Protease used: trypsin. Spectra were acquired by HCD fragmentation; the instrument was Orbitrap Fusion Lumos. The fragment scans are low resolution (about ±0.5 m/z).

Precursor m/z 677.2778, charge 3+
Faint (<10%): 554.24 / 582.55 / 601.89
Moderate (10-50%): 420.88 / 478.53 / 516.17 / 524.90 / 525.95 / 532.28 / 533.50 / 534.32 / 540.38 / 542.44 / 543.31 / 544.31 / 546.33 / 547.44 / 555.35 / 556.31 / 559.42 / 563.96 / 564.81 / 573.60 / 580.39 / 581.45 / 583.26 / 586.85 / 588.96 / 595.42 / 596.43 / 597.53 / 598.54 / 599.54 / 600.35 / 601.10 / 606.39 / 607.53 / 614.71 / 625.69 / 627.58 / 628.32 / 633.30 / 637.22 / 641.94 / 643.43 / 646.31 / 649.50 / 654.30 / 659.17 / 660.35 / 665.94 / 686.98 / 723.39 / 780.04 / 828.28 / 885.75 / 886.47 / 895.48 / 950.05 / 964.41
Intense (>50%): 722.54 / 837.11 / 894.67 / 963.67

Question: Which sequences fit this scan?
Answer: NQDNDASSDQDEHNERR [99%]

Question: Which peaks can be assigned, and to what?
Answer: y15^2 at 894.67, y14^2 at 837.11, y12^2 at 722.54, y11^2 at 686.98, y8^2 at 542.44, y13^2 at 780.04, b12^2 at 660.35, y10^2 at 643.43

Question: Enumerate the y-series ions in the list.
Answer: y8, y10, y11, y12, y13, y14 and y15.

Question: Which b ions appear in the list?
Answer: b12.

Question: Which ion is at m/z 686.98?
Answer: The peak at m/z 686.98 is y11^2: the last 11 residues (SSDQDEHNERR), charge 2+.

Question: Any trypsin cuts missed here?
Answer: Missed cleavages: 1; C-terminal to R16.